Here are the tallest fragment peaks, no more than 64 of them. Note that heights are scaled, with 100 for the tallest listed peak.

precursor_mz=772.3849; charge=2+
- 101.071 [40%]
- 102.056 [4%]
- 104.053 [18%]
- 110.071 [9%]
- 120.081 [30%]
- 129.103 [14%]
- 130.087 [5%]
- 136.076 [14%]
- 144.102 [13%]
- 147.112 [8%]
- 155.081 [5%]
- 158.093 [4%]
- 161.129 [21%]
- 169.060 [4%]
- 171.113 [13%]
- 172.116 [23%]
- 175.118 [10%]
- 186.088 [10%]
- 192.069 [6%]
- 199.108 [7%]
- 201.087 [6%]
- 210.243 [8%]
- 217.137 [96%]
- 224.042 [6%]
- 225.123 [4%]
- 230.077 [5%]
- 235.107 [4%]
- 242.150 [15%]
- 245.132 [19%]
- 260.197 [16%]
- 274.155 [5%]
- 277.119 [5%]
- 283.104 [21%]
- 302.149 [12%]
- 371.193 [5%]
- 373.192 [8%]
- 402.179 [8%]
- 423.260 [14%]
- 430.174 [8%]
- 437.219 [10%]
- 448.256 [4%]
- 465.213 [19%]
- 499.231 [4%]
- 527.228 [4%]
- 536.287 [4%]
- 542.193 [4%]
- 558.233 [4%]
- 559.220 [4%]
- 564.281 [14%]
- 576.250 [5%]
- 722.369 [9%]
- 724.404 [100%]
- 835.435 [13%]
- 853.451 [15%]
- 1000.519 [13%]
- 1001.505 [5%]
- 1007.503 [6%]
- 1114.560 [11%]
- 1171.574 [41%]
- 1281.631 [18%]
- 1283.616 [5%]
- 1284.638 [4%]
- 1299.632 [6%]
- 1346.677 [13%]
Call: none found
Neutral mass: 1542.755 Da

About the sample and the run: The analysed material came from Bacillus subtilis subsp. subtilis str. 168. Sample details: strain: 168. Proteolytic enzyme: trypsin. The mass spectrometer used for acquisition was Q Exactive.